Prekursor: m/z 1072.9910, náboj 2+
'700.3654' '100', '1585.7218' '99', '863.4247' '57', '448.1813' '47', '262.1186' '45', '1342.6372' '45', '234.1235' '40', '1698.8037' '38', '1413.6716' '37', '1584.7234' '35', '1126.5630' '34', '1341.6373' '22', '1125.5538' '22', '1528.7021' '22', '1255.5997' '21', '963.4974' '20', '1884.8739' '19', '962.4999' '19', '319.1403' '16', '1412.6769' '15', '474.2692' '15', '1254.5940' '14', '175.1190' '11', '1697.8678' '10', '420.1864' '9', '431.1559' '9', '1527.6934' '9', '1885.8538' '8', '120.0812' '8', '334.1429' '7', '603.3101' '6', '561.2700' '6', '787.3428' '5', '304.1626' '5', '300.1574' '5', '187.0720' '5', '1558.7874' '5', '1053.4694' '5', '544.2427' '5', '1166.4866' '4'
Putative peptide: NFGEIGDASEYVYPEGLER, very strong, 99%
Modifications: none; Precursor mass error: -1.1 ppm; Share of listed intensity explained: 64%; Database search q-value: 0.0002; Source protein: Probable beta-glucosidase A (bglA, Q2UUD6); Protein positions: 685-703; Protein's organism: Aspergillus oryzae; Observed mass: 2143.967 Da; Stretches of unproven order: N1-F2, G16-L17
Interpreted peaks: 120.0812 (F immonium); 175.1190 (y1); 187.0720 (internal GE); 234.1235 (a2); 262.1186 (b2); 300.1574 (internal GEI); 304.1626 (y2); 319.1403 (b3); 334.1429 (internal FGE); 420.1864 (a4); 431.1559 (b4-NH3); 448.1813 (b4); 474.2692 (y4); 544.2427 (b5-NH3); 561.2700 (b5); 603.3101 (y5); 700.3654 (y6); 863.4247 (y7); 962.4999 (y8); 963.4974 (y8 isotope); 1125.5538 (y9); 1166.4866 (b11-NH3); 1254.5940 (y10); 1255.5997 (y10 isotope); 1341.6373 (y11); 1412.6769 (y12); 1527.6934 (y13); 1584.7234 (y14)

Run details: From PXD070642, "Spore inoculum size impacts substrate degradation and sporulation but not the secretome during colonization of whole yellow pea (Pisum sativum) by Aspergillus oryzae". Organisms in this study: Lathyrus oleraceus and Aspergillus oryzae RIB40. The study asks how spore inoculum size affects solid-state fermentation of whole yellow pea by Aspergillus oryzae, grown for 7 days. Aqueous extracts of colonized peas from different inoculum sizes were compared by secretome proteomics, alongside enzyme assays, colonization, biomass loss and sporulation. Aqueous extracts of colonized peas; SDC lysis, TCEP/CAA reduction-alkylation, Lys-C/trypsin digestion, C18 cleanup; nanoLC C18 85 min gradient, Orbitrap Exploris 480 DDA HCD, technical triplicates. Sample conditions: material: aqueous extract of colonized pea; time: 7 days; medium: whole yellow pea (solid-state fermentation). Protease used: trypsin. The peptides were measured on Orbitrap Exploris 480.